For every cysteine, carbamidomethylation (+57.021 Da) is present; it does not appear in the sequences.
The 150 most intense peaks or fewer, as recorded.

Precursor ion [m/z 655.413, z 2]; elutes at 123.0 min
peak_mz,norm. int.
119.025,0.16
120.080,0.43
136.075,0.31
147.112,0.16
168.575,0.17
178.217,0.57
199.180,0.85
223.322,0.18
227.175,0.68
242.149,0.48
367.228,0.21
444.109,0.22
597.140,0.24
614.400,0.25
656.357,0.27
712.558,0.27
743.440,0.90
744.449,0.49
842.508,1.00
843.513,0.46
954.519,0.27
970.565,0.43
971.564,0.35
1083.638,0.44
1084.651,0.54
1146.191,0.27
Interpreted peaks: 614.400 y5+, 743.440 y6+ +E, 842.508 y7+ +V, 970.565 y8+ +Q, 227.175 b2+ +IL, 199.180 a2+, 242.149 int. LQ, 744.449 y6+ 13C, 843.513 y7+ 13C, 971.564 y8+ 13C
Match: ILLQVEILNVR (99%)
Mods: none
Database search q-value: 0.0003
Species: Homo sapiens
Residues whose order the peaks leave open: I7-R11

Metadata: This sample is of Homo sapiens origin. Recorded for this sample: material: retinal pigment epithelium, organelle-enriched fraction; clinical group: no AMD (Minnesota Grading System stage 1). The digest was prepared with trypsin. Spectra from Orbitrap Fusion Lumos.